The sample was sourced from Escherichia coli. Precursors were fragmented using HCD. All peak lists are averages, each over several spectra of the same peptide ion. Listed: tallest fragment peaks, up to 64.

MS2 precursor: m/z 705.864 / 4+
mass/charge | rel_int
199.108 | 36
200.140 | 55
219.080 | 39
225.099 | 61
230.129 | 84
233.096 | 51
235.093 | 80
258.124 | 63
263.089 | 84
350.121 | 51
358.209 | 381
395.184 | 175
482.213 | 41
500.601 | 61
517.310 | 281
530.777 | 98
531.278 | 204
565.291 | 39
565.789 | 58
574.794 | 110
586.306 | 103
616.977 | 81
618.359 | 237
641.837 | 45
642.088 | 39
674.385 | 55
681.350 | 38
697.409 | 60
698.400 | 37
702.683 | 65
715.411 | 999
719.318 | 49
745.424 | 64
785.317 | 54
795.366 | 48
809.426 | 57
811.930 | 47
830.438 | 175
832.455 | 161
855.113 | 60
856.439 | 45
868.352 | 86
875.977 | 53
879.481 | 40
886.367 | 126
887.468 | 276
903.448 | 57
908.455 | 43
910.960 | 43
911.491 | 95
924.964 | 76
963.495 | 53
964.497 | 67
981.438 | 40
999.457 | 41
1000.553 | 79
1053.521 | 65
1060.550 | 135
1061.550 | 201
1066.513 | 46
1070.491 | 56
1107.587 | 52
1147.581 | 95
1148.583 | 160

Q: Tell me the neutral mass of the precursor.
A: Evaluating 4 × (m/z − 1.00728) gives 2819.427 Da.

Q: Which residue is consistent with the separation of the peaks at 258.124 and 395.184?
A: The difference is 137.060, which corresponds to histidine (H), residue mass 137.059.

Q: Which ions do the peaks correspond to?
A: 199.11 is int. PT | 200.14 is int. AK | 219.08 is int. AM[+15.9949] | 225.10 is int. HS | 230.13 is a2 | 258.12 is b2 | 358.21 is y7²⁺ | 395.18 is b3 | 482.21 is b4 | 517.31 is y5 | 565.29 is y11-H2O²⁺ | 618.36 is y6 | 702.68 is b19³⁺ | 715.41 is y7 | 785.32 is b7 | 809.43 is y23³⁺ | 811.93 is y15²⁺ | 830.44 is y8 | 855.11 is y24³⁺ | 868.35 is b8-H2O | 875.98 is y16²⁺ | 886.37 is b8 | 910.96 is b16²⁺ | 911.49 is y17²⁺ | 981.44 is b9-H2O | 999.46 is b9 | 1000.55 is y10 | 1053.52 is b19²⁺ | 1070.49 is b10 | 1147.58 is y11

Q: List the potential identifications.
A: AWHSSSETIAKIKYAM[+15.9949]IGDPTGALTR
Posterior probability: 99%
Alternative assignments: none in contention

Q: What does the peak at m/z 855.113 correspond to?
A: m/z 855.113 = y24³⁺; the last 24 residues (HSSSETIAKIKYAMIGDPTGALTR), charge 3+.

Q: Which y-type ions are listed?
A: y5, y6, y7, y8, y10, y11, y15, y16, y17, y23 and y24.

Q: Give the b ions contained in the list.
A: b2, b3, b4, b7, b8, b9, b10, b16 and b19.

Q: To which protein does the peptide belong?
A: Alkyl hydroperoxide reductase C (ahpC, P0AE08), residues 81 to 106.